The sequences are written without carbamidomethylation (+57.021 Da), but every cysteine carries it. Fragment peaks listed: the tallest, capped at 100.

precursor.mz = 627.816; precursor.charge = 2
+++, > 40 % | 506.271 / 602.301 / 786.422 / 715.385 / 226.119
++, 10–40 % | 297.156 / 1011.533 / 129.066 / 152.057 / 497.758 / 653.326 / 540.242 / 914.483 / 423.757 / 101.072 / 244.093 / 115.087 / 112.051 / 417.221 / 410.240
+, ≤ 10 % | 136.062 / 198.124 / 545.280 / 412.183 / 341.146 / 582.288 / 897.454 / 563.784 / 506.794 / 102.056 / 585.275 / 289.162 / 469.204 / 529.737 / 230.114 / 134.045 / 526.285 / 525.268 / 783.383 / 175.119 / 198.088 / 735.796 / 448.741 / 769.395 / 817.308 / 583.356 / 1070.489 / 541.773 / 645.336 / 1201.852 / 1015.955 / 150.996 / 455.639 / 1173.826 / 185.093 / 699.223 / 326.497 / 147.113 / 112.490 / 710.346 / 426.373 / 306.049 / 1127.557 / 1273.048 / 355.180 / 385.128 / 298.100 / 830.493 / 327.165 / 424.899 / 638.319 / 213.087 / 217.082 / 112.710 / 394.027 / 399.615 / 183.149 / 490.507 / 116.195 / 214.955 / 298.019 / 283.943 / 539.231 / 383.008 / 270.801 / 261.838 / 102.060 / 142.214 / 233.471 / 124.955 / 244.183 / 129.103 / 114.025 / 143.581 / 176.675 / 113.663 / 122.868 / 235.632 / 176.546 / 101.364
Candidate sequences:
  GADPQALGQQNR: confident, 99%
Mods: none | Molecular formula: C50H83N19O19 | Share of listed intensity explained: 73% | From protein: SWI/SNF-related matrix-associated actin-dependent regulator of chromatin subfamily A member 4 (SMARCA4, P51532) | Protein's organism: Homo sapiens | Precursor neutral mass: 1253.617 Da
Matched peaks:
506.271,y9^2
602.301,y5
786.422,y7
715.385,y6
226.119,PQ internal
297.156,PQA internal
1011.533,y9
129.066,b2
497.758,y9-17^2
653.326,b7
540.242,b6
914.483,y8
101.072,a2
244.093,b3
417.221,y3
410.240,PQAL internal
198.124,PQ-28 internal
545.280,y4
412.183,ADPQ internal
341.146,b4
897.454,y8-17
563.784,y10^2
585.275,y5-17
289.162,y2
469.204,b5
175.119,y1
769.395,y7-17
185.093,DP-28 internal
710.346,b8
213.087,DP internal

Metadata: The sample under study is from Homo sapiens. Conditions of this sample: strain: SH-SY5Y; material: cells; genotype: tetracycline-inducible TrkA expression, induced; treatment: NGF, unstimulated control (SILAC mix); method: Q Exactive, triple SILAC labelling; extract: phosphopeptides, SCX fractionation and TiO2 enrichment; silac time points: 0, 10, 45 min; fraction: SCX S03_S04_S05_S06. Fragmentation: HCD.